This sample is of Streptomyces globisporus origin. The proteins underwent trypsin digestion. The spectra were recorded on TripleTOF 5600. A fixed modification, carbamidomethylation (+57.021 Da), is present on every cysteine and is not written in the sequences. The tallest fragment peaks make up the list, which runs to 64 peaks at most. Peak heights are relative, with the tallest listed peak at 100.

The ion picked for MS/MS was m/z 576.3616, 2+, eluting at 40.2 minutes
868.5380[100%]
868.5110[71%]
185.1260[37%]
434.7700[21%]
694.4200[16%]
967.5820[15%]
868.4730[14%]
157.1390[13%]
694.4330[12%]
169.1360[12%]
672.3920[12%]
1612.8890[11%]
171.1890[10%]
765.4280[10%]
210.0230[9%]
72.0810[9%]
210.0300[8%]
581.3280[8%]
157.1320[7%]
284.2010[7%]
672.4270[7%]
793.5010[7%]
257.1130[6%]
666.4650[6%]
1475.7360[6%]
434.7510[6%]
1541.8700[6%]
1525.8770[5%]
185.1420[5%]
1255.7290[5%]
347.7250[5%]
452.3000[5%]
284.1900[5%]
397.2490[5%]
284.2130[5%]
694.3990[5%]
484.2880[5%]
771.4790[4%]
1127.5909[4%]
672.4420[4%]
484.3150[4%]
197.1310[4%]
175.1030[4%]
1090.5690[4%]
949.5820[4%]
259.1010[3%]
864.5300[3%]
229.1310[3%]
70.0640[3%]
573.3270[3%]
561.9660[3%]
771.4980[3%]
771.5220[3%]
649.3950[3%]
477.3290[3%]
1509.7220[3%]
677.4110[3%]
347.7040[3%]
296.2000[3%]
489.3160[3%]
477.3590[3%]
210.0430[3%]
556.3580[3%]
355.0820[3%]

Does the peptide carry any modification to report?
No.

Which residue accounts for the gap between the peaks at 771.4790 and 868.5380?
The residue matching the gap of 97.0590 is proline (P), residue mass 97.0528.

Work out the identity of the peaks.
573.3270 [y5] | 672.3920 [y6 +V] | 771.4790 [y7 +V] | 868.5380 [y8 +P] | 434.7700 [y8^2] | 967.5820 [y9 +V] | 185.1260 [b2 +AL] | 284.2010 [b3 +V] | 864.5300 [b8] | 489.3160 [b9^2 +L] | 949.5820 [y9-H2O] | 157.1320 [a2] | 296.2000 [internal-VPV] | 452.3000 [internal-PVVR] | 484.2880 [internal-VVRE] | 70.0640 [Imm-P] | 72.0810 [Imm-V]

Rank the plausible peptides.
ALVPVVRELVG (firm, 99%)